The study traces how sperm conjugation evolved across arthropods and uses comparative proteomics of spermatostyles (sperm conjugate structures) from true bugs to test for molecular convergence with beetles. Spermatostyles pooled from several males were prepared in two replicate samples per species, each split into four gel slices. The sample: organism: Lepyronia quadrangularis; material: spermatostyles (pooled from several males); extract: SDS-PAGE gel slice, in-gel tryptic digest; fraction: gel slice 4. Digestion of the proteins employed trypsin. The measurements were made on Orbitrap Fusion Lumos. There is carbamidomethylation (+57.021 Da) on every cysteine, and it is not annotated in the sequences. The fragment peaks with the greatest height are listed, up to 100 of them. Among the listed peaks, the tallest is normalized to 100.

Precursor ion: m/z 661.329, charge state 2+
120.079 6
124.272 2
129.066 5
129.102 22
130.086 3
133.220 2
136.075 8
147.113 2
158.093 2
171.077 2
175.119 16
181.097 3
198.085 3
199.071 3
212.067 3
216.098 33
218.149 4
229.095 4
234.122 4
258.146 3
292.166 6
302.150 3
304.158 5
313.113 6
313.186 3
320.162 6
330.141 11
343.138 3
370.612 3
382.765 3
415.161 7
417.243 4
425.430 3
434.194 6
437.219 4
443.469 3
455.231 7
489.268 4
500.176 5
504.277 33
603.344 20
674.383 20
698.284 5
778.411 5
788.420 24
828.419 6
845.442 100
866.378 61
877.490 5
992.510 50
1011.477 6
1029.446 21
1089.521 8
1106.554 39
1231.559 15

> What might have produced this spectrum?
TNNFGNAVSLER (confidence 99%)

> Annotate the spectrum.
120.079,immonium F
158.093,y1-17
175.119,y1
198.085,b2-18
199.071,b2-17
216.098,b2
258.146,int(AVS)
302.150,a3
304.158,y2
313.113,b3-17
330.141,b3
417.243,y3
504.277,y4
603.344,y5
674.383,y6
788.420,y7
828.419,y8-17
845.442,y8
992.510,y9
1089.521,y10-17
1106.554,y10

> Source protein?
Large ribosomal subunit protein eL22 (g.14614, A0A1B6FU51, Cuerna arida), residues 92 to 103.

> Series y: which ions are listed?
y1, y2, y3, y4, y5, y6, y7, y8, y9 and y10.

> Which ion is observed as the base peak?
Peak m/z 845.442 -> y8: the last 8 residues (GNAVSLER), charge 1+.

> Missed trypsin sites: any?
Missed cleavages: none.